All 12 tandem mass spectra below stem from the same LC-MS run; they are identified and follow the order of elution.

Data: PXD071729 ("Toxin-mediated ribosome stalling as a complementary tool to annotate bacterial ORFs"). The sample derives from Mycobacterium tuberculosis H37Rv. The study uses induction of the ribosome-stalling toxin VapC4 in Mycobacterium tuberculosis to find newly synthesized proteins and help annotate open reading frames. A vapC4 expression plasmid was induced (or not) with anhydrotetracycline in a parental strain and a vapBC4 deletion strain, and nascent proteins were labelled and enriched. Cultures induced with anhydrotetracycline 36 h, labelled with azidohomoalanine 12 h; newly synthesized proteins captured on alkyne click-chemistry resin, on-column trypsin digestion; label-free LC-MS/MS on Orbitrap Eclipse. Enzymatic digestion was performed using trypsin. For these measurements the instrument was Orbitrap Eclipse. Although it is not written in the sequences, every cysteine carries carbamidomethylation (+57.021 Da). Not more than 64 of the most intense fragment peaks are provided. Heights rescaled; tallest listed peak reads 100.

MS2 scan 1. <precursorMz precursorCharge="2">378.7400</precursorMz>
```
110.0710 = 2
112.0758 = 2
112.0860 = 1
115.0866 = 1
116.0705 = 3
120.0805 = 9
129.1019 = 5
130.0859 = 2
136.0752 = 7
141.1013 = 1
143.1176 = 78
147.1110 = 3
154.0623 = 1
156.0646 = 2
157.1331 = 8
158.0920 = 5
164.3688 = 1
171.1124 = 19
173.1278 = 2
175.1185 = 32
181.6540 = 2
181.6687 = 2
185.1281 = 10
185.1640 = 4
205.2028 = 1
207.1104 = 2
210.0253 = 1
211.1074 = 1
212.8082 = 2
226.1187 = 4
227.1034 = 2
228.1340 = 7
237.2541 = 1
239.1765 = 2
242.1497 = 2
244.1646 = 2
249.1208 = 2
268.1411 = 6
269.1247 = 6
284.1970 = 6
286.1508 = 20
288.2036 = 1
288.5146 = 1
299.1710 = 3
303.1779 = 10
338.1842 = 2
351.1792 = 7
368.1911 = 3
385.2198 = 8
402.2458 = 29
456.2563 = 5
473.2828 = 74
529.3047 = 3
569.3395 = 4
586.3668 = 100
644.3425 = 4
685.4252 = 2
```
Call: AVLAVQR
Match confidence: 99%
Chemical formula: C33H61N11O9
Monoisotopic mass: 755.4654 Da
Precursor mass error: +0.1 ppm
Identified fragments:
586.3668,y5
143.1176,a2
473.2828,y4
175.1185,y1
402.2458,y3
286.1508,y2-NH3
171.1124,b2
185.1281,internal LA
303.1779,y2
157.1331,internal LA-CO
385.2198,y3-NH3
228.1340,internal VQ
284.1970,b3
456.2563,y4-NH3
158.0920,y1-NH3
569.3395,y5-NH3
299.1710,internal AVQ
112.0860,imm(R-NH3)

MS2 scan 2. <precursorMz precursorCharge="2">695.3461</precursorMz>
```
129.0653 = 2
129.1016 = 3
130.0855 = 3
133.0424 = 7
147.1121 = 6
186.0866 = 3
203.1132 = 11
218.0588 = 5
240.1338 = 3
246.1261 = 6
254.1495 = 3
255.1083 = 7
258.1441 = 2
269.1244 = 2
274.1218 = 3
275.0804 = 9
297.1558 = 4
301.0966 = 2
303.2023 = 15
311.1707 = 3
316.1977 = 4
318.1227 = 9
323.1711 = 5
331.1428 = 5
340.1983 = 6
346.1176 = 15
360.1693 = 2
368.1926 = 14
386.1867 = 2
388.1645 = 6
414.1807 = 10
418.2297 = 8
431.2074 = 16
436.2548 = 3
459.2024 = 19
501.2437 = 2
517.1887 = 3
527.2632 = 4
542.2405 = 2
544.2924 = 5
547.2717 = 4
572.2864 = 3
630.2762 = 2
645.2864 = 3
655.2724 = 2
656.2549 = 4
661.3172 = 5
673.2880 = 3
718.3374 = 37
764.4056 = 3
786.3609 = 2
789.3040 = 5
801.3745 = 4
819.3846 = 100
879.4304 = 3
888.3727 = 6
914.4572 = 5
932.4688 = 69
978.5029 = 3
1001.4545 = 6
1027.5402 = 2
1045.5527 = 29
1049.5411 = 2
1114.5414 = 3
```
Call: GRTDDEDVLLEK
Match confidence: 90%
Chemical formula: C57H96N16O24
Monoisotopic mass: 1388.6783 Da
Precursor mass error: -0.5 ppm
Identified fragments:
1001.4545,b9
147.1121,y1
888.3727,b8
789.3040,b7
129.1016,y1-H2O
130.0855,y1-NH3
1114.5414,b10
258.1441,y2-H2O
Likely also present: AGGCLITGNEDGVK/2 at m/z 695.84, with b2 129.0653, b3 186.0866, y3 303.2023, b4 346.1176, y4 418.2297, b5 459.2024, y5 547.2717, b6 572.2864, y6 661.3172, y7 718.3374, y8 819.3846, y9 932.4688, y10 1045.5527

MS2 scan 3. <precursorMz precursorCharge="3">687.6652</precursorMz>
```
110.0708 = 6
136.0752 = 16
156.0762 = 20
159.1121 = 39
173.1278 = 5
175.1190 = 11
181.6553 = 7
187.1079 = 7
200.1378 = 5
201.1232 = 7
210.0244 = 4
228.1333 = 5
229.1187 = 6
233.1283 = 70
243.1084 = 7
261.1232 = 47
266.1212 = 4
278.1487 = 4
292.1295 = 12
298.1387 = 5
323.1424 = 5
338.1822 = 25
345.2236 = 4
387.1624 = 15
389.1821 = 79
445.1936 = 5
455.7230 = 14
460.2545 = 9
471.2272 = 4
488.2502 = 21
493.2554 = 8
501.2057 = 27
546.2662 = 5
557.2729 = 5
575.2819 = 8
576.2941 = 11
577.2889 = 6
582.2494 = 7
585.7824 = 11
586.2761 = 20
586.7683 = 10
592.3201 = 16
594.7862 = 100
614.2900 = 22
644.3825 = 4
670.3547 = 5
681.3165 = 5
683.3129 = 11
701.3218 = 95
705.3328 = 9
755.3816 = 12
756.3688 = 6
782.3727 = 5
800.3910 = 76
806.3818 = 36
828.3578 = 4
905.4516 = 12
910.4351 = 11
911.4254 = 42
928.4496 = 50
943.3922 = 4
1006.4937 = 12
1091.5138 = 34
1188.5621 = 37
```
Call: GAHGVAVYNGETVTECAVAR
Match confidence: 90%
Chemical formula: C86H137N27O30S
Monoisotopic mass: 2059.9745 Da
Precursor mass error: -0.4 ppm
Identified fragments:
806.3818,y7
136.0752,imm(Y)
592.3201,b7
1006.4937,y9
905.4516,y8
755.3816,b8
175.1190,y1
576.2941,y5
705.3328,y6
493.2554,b6
110.0708,imm(H)
323.1424,b4
345.2236,y3
266.1212,b3

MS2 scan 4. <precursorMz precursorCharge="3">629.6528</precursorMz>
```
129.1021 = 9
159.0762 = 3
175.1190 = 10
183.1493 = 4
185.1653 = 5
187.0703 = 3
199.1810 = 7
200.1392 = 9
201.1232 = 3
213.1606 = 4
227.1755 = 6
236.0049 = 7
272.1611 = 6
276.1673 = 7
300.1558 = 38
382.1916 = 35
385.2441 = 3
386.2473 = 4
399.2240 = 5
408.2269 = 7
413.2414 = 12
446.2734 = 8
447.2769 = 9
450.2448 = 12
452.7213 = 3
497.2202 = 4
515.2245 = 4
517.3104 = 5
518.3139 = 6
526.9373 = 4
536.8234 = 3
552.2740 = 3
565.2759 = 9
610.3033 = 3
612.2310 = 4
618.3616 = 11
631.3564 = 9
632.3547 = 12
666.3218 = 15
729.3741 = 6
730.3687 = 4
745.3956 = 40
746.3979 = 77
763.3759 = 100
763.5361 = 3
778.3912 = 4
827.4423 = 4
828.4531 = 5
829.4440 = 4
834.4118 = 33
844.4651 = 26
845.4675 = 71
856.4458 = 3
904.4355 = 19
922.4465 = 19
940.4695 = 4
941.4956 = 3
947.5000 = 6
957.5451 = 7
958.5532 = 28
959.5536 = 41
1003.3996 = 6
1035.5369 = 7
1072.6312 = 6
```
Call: EPAKPICGSIAPTDQFR
Match confidence: 90%
Chemical formula: C82H131N23O26S
Monoisotopic mass: 1885.9356 Da
Precursor mass error: +0.5 ppm
Identified fragments:
763.3759,y6
382.1916,y6^2
834.4118,y7
922.4465,b9-H2O
666.3218,y5
450.2448,y3
618.3616,b6-H2O
175.1190,y1
565.2759,y4
1035.5369,b10-H2O
408.2269,b4-H2O
272.1611,internal SIA
947.5000,y8
778.3912,b7-H2O
940.4695,b9
Likely also present: ADILVNNAGITR/2 at m/z 628.85, with b2 187.0703, y2 276.1673, b3 300.1558, b4 413.2414, y4 446.2734, y5 517.3104, y6 631.3564, y7 745.3956, y8 844.4651, y9 957.5451

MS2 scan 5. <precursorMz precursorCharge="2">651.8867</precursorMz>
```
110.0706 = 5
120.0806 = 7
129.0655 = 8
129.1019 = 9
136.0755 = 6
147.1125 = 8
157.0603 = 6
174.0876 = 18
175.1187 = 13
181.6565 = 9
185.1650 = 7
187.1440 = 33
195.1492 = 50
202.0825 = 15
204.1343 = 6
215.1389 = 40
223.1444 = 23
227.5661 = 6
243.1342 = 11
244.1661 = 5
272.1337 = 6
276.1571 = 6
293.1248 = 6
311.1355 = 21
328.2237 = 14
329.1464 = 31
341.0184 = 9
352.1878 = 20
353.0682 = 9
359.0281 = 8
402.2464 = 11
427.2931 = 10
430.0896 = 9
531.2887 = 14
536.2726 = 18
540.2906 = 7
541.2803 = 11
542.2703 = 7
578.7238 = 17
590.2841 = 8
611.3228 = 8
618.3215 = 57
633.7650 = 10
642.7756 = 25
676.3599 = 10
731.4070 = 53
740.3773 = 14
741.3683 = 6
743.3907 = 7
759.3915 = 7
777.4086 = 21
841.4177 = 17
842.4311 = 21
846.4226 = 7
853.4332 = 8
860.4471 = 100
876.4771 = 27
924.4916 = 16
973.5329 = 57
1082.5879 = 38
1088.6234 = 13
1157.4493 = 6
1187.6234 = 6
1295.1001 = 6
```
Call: TILVVTGTGTGVGK
Match confidence: 99%
Chemical formula: C57H103N15O19
Monoisotopic mass: 1301.7555 Da
Precursor mass error: +2.6 ppm
Identified fragments:
215.1389,b2
187.1440,a2
876.4771,y10
777.4086,y9
328.2237,b3
1088.6234,y12
676.3599,y8
427.2931,b4
129.1019,y1-H2O
147.1125,y1
759.3915,y9-H2O
204.1343,y2

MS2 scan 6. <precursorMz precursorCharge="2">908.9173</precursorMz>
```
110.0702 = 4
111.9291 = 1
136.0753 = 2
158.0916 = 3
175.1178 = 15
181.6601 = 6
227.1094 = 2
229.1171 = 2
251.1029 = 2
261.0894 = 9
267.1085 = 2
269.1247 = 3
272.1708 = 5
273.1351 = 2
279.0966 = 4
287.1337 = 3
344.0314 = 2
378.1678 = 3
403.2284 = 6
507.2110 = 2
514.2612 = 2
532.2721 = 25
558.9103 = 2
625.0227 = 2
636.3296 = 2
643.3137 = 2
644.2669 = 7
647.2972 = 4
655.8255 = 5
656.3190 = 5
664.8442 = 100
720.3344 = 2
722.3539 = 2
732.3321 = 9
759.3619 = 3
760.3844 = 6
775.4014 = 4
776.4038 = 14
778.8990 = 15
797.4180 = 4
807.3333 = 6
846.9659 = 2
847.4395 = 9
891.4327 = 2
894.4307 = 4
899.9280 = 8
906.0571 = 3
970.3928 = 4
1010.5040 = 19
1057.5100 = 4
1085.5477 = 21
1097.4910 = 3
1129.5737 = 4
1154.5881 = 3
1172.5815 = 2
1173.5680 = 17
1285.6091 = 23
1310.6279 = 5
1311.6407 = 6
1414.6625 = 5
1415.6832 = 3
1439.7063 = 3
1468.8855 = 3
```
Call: DYVEHYYAPAAQSFR
Match confidence: 99%
Chemical formula: C84H113N21O25
Monoisotopic mass: 1815.8216 Da
Precursor mass error: -0.9 ppm
Identified fragments:
1010.5040,y9
1173.5680,y10
175.1178,y1
776.4038,y7
847.4395,y8
261.0894,b2-H2O
644.2669,b5
807.3333,b6
1311.6407,y11 iso1
1310.6279,y11
655.8255,y11^2
110.0702,imm(H)
647.2972,y11-NH3^2
279.0966,b2
970.3928,b7
378.1678,b3
269.1247,internal AQS-H2O
158.0916,y1-NH3
287.1337,internal AQS
720.3344,y12^2
251.1029,a2
507.2110,b4
136.0753,imm(Y)
Likely also present: MEIDSRPVEIDEVER/2 at m/z 908.94, with y3 403.2284, y4 532.2721, b6 732.3321, y6 760.3844, y9 1085.5477, b11 1285.6091

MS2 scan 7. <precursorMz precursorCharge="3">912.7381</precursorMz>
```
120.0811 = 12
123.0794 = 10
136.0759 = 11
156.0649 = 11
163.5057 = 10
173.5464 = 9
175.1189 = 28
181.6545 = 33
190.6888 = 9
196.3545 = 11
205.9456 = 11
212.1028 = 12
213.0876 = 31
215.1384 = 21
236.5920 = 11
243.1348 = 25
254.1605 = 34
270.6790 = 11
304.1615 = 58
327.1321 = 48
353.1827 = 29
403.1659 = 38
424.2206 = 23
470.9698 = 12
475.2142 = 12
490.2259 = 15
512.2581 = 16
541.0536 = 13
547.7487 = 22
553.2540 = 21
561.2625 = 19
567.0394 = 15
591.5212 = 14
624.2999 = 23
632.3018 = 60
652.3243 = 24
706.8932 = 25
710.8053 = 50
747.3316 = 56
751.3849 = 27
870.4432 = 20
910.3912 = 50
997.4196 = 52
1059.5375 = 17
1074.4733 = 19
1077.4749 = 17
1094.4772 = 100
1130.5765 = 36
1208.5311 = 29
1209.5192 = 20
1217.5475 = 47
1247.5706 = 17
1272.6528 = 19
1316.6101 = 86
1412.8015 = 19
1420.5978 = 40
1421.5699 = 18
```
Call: IECYPAAHGFAVPDNPSYDAAADER
Match confidence: 99%
Chemical formula: C119H170N32O41S
Monoisotopic mass: 2735.1922 Da
Precursor mass error: +0.1 ppm
Identified fragments:
1094.4772,y10
1316.6101,b12
632.3018,y6
304.1615,y2
747.3316,y7
997.4196,y9
910.3912,y8
710.8053,y13^2
327.1321,internal PDN
1217.5475,b11
1420.5978,y13
403.1659,b3
213.0876,internal PD
1208.5311,y11
175.1189,y1
243.1348,b2
547.7487,y10^2
215.1384,a2
561.2625,y5
1077.4749,y21-NH3^2
490.2259,y4
120.0811,imm(F)
212.1028,internal NP
136.0759,imm(Y)

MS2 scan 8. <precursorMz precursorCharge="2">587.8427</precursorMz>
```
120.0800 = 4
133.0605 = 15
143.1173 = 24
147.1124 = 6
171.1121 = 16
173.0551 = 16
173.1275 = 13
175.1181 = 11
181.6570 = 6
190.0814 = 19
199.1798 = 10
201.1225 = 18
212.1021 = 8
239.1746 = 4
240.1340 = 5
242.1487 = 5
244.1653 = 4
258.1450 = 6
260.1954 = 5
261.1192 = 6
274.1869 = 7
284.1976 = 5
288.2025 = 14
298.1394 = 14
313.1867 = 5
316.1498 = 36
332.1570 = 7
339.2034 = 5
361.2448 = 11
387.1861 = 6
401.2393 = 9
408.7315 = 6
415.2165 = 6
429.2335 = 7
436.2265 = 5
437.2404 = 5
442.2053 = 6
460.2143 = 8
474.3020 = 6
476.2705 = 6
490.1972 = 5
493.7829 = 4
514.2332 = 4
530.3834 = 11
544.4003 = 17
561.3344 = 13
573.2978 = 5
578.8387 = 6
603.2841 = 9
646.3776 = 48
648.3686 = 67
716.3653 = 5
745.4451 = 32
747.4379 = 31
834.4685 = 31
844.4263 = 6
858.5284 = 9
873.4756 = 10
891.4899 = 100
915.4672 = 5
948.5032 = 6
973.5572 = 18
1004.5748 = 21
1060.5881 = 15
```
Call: GLLGSVSSSLVR
Match confidence: 99%
Chemical formula: C50H91N15O17
Monoisotopic mass: 1173.6717 Da
Precursor mass error: -0.8 ppm
Identified fragments:
891.4899,y9
648.3686,y6
834.4685,y8
747.4379,y7
143.1173,a2
1004.5748,y10
171.1121,b2
561.3344,y5
175.1181,y1
873.4756,y9-H2O
274.1869,y2
258.1450,internal LGS
408.7315,y8-H2O^2
474.3020,y4
578.8387,precursor-H2O^2
284.1976,b3
437.2404,y9-H2O^2
240.1340,internal LGS-H2O
493.7829,y10-H2O^2
Likely also present: LSDLVGLDTLK/2 at m/z 587.34, with y1 147.1124, b2 201.1225, y2 260.1954, b3 316.1498, y3 361.2448, b4 429.2335, y4 476.2705, y6 646.3776, y7 745.4451, y8 858.5284, y9 973.5572, y10 1060.5881

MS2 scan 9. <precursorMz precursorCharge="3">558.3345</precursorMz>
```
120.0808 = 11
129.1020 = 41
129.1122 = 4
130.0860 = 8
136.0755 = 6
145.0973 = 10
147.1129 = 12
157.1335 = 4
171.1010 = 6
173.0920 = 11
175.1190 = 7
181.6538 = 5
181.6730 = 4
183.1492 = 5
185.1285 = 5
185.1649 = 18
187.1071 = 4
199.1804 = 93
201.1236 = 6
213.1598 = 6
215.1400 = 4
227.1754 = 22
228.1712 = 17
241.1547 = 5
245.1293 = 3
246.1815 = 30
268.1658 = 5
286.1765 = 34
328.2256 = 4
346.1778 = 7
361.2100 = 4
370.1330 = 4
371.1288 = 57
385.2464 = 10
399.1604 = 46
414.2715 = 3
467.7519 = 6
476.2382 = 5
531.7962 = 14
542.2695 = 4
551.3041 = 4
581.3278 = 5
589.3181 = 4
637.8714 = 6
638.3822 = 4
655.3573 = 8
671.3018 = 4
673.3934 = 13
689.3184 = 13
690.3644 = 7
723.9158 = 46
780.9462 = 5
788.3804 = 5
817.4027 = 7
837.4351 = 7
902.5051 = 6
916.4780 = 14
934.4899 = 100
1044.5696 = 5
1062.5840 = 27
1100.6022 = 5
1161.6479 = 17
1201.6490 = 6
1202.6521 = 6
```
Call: LITAIVKPFTLDDVK
Match confidence: 99%
Chemical formula: C79H133N17O22
Monoisotopic mass: 1671.9811 Da
Precursor mass error: +0.3 ppm
Identified fragments:
934.4899,y8
199.1804,a2
723.9158,y13^2
129.1020,y1-H2O
286.1765,internal ITA
246.1815,y2
1062.5840,y9
227.1754,b2
185.1649,internal IV-CO
228.1712,y2-H2O
1161.6479,y10
916.4780,y8-H2O
531.7962,y9^2
689.3184,internal PFTLDD
673.3934,y12^2
147.1129,y1
173.0920,internal TA
120.0808,imm(F)
385.2464,internal TAIV
145.0973,internal TA-CO
130.0860,y1-NH3
346.1778,internal PFT
690.3644,y6
837.4351,y7
467.7519,y8^2
637.8714,y11^2
213.1598,internal IV
185.1285,internal AI
476.2382,y4
268.1658,internal ITA-H2O
1044.5696,y9-H2O
581.3278,y10^2
328.2256,b3
215.1400,internal IT
361.2100,y3
157.1335,internal AI-CO
589.3181,y5
245.1293,internal PF

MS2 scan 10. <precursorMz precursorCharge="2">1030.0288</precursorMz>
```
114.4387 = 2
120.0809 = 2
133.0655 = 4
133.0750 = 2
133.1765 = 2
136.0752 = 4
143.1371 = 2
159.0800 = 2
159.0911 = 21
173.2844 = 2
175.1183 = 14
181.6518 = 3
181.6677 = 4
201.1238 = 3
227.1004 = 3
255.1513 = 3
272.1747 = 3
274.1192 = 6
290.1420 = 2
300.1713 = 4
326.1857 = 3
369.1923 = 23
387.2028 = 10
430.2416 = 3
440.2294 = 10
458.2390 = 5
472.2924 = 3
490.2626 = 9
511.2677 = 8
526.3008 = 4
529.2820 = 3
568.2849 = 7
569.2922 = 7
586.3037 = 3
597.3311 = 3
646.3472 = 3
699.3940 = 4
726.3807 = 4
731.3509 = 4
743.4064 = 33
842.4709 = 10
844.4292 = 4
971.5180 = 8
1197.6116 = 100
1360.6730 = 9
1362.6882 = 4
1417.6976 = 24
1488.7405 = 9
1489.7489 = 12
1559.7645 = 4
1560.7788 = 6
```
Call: LSWLAAGYPEEVPGVTVDR
Match confidence: 99%
Chemical formula: C94H143N23O29
Monoisotopic mass: 2058.0422 Da
Precursor mass error: +0.4 ppm
Identified fragments:
1197.6116,y11
743.4064,y7
1417.6976,y13
369.1923,b3-H2O
159.0911,imm(W)
175.1183,y1
1489.7489,y14 iso1
842.4709,y8
387.2028,b3
490.2626,y4
1360.6730,y12
1488.7405,y14
971.5180,y9
569.2922,internal PGVTVD
1560.7788,y15 iso1
274.1192,internal SW
458.2390,internal SWLA
844.4292,b8-H2O
136.0752,imm(Y)
300.1713,internal WL
1559.7645,y15
726.3807,y7-NH3
272.1747,internal WL-CO
646.3472,y6
201.1238,b2
227.1004,internal PE
290.1420,y2

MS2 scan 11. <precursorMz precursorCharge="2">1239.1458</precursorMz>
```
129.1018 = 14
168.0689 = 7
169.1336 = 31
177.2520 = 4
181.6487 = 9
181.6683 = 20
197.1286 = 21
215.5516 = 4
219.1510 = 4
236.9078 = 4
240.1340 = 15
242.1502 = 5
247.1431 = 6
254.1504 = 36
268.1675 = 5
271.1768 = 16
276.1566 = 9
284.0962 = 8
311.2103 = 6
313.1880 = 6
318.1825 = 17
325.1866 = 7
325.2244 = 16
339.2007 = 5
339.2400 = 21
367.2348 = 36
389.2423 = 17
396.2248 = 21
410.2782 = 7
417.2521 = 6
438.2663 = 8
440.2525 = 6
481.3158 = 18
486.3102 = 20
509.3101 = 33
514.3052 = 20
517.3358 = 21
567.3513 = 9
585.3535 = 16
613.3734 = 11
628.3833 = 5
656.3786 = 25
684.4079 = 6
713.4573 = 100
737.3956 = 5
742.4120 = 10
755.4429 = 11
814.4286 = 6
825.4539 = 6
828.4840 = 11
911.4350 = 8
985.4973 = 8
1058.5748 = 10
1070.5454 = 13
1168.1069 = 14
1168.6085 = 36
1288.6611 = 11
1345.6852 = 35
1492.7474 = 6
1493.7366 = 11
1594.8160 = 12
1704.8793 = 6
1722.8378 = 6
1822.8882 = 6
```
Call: AAPVGLFVETFGTETEDPVKIEK
Match confidence: 99%
Chemical formula: C113H177N25O37
Monoisotopic mass: 2476.2737 Da
Precursor mass error: +1.3 ppm
Identified fragments:
713.4573,y6
1168.6085,y21^2 iso1
254.1504,internal PVG
367.2348,internal PVGL
1345.6852,y12
509.3101,b6
656.3786,b7
396.2248,b5
517.3358,y4
514.3052,internal PVGLF
481.3158,a6
318.1825,internal GLF
389.2423,y3
325.2244,internal PVK
240.1340,b3
129.1018,y1-H2O
1168.1069,y21^2
613.3734,internal PVGLFV
828.4840,y7
1288.6611,y11
755.4429,b8
1058.5748,y9
567.3513,internal PVKIE
276.1566,y2
325.1866,internal APVG
417.2521,internal VGLF
1722.8378,y15
311.2103,a4
440.2525,internal DPVK
1492.7474,y13
628.3833,a7
339.2007,b4
268.1675,internal APV

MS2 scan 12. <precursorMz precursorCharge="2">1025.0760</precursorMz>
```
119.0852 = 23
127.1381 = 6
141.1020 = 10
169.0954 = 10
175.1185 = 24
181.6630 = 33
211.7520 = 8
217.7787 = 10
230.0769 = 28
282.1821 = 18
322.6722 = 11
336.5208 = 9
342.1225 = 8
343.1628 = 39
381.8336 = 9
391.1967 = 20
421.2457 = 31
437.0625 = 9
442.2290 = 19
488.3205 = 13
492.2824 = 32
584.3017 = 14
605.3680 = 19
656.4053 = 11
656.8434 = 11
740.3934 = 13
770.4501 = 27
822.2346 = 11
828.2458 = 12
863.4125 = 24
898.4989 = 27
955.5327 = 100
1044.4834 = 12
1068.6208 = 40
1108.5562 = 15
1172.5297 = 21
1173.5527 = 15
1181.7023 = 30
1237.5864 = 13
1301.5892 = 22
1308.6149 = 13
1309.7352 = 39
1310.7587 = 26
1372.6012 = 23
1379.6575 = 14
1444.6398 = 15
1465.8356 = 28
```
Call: DNLVAAGVQLLGGAGGPALTVR
Match confidence: 99%
Chemical formula: C89H153N27O28
Monoisotopic mass: 2048.1378 Da
Precursor mass error: -0.2 ppm
Identified fragments:
955.5327,y11
1068.6208,y12
343.1628,b3
1309.7352,y14
1181.7023,y13
1465.8356,y16
230.0769,b2
770.4501,y8
898.4989,y10
175.1185,y1
442.2290,b4
282.1821,internal PAL
584.3017,b6
740.3934,b8
488.3205,y4
656.4053,y6
169.0954,internal PA
141.1020,internal PA-CO